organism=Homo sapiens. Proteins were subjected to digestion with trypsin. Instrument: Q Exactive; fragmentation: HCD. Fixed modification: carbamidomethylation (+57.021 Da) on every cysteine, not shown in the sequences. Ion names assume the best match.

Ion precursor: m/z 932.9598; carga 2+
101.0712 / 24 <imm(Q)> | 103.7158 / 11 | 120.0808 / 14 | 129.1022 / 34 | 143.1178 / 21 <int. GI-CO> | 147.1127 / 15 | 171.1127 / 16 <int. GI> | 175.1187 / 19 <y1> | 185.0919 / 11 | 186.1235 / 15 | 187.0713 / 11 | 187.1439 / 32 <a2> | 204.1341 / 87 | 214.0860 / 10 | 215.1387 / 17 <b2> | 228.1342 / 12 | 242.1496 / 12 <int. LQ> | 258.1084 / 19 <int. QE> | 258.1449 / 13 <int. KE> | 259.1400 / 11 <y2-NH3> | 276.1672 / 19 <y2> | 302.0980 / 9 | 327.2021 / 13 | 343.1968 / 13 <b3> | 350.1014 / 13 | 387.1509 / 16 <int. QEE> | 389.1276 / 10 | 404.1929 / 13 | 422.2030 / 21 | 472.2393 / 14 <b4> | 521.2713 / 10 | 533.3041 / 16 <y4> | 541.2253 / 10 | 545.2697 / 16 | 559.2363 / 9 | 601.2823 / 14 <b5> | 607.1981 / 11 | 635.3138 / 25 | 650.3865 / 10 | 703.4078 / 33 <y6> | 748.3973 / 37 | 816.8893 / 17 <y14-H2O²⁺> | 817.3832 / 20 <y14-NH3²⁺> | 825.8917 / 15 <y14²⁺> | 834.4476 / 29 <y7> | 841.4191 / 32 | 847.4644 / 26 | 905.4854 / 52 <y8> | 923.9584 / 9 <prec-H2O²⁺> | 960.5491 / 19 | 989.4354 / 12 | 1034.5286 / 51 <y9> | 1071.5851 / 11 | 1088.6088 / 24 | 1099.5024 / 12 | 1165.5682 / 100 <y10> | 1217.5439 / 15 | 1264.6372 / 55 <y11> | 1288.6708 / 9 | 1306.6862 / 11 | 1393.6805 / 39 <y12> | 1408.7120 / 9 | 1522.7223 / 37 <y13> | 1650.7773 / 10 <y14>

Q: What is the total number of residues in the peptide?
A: The peptide is 16 residues long.

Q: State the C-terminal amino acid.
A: Arginine, i.e. R.

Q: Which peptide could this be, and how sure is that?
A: TLQEEVMEAMGIKETR [99%]

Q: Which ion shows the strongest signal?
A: m/z 1165.5682 is y10: the last 10 residues (MEAMGIKETR), charge 1+.

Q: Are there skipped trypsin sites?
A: Missed cleavage count: 1; located after K13.

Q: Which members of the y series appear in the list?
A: y1, y2, y4, y6, y7, y8, y9, y10, y11, y12, y13 and y14.